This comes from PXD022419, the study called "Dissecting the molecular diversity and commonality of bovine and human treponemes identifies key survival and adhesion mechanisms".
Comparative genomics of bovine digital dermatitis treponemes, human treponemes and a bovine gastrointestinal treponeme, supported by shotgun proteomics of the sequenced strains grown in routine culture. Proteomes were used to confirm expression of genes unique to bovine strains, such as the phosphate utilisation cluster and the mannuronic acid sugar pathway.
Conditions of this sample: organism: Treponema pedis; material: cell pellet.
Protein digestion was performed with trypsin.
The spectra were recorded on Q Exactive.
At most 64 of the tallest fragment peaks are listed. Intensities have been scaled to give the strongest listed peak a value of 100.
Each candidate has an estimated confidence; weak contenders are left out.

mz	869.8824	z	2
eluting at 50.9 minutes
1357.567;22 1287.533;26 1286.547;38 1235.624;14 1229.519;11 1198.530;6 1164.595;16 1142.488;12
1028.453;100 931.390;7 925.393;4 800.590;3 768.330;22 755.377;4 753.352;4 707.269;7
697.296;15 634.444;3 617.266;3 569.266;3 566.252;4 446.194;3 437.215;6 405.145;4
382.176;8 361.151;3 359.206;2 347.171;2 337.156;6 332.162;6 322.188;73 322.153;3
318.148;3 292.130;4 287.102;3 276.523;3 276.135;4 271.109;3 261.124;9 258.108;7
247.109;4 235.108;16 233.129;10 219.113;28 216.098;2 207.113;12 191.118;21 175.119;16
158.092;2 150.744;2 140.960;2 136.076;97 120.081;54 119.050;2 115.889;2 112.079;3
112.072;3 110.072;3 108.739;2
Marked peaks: y1 +R = 175.119, y2 +F = 322.188, y3 +D = 437.215, y4 +E = 566.252, y5 +M = 697.296, y6 +A = 768.330, y7 +Y = 931.390, y8 +P = 1028.453, y9 +N = 1142.488, y10 +S = 1229.519, y11 +G = 1286.547, y12 +A = 1357.567, b2 +FA = 219.113, b3 +Y = 382.176, y1-NH3 = 158.092, a2 = 191.118, AY-CO internal = 207.113, AGS internal = 216.098, PY-CO internal = 233.129, AY internal = 235.108, PY internal = 261.124, YAG internal = 292.130, PYA internal = 332.162, PYAMED internal = 707.269, immonium F = 120.081, immonium Y = 136.076
Best candidate: FAYAGSNPYAMEDFR (prob. 0.99)
Modifications: none
Calculated mass: 1737.7457 Da
Share of listed intensity explained: 80%
Protein match: Rhodanese domain-containing protein (TPE_1769, S6A0L5)
Position in protein: 374-388
Observed mass: 1737.750 Da
Order not shown by the fragments: F1-A2